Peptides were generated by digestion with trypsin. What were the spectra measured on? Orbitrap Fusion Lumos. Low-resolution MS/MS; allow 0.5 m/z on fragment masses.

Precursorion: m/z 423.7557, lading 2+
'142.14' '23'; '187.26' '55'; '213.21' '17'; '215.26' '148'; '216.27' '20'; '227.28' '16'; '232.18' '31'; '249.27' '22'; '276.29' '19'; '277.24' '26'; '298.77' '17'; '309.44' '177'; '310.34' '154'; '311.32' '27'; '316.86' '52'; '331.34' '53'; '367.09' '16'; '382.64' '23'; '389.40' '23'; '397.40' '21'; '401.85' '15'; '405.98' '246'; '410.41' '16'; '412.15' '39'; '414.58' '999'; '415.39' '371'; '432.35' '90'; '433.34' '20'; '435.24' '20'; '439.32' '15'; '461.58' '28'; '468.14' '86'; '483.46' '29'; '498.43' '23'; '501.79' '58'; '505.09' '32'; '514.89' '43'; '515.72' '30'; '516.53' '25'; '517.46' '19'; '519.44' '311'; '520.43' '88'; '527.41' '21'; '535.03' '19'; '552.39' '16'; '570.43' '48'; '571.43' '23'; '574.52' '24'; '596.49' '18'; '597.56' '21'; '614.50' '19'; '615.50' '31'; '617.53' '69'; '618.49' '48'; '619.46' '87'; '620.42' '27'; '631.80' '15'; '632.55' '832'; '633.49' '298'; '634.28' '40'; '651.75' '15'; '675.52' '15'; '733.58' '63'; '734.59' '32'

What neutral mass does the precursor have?
Neutral mass: 845.497 Da; formula: (m/z − 1.00728) × 2.

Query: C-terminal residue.
Residue: arginine (R).

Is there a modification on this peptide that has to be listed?
No reportable modification.

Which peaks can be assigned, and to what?
a2 = 187.26 | b2 = 215.26 | y2 = 232.18 | y3 = 331.34 | b4-H2O = 397.40 | precursor-H2O 2+ = 414.58 | y4 = 432.35 | y4 13C = 433.34 | b5-H2O = 498.43 | y5 = 519.44 | y5 13C = 520.43 | b6-H2O = 597.56 | y6 = 632.55 | y6 13C = 633.49 | y7 = 733.58 | y7 13C = 734.59

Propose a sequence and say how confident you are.
LTLSTVGR, 0.99